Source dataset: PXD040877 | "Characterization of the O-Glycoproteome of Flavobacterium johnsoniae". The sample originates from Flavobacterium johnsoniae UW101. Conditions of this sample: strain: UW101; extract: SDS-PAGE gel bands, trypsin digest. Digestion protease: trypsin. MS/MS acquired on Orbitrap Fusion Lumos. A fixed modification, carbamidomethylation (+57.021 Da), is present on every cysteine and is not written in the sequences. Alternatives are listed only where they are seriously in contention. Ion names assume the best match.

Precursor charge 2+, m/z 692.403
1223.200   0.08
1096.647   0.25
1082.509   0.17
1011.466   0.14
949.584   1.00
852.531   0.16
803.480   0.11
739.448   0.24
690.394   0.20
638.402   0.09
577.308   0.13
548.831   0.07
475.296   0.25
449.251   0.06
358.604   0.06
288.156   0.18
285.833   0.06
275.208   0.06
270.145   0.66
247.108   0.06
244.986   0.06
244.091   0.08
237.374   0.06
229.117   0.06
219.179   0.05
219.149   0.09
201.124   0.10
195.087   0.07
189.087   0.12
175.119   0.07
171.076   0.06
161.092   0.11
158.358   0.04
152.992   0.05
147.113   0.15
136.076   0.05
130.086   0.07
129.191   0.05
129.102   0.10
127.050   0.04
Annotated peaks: 129.10 y1-H2O, 130.09 y1-NH3, 147.11 y1, 161.09 a2, 171.08 b2-H2O, 189.09 b2, 270.15 b3-H2O, 288.16 b3, 449.25 int PLTH, 475.30 y8²⁺, 548.83 y9²⁺, 577.31 int PLTHQ, 638.40 y5, 690.39 int PLTHQL, 739.45 y6, 852.53 y7, 949.58 y8, 1096.65 y9
Proposed sequence: TSVFPLTHQLIK 99%
Mods: none | Monoisotopic mass: 1382.7922 Da | Explained intensity: 71% | Bonds covered: 7 of 11 | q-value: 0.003 | Precursor neutral mass: 1382.791 Da | Termini: one end was not made by the enzyme | Residues whose order the peaks leave open: T1-S2, H8-I11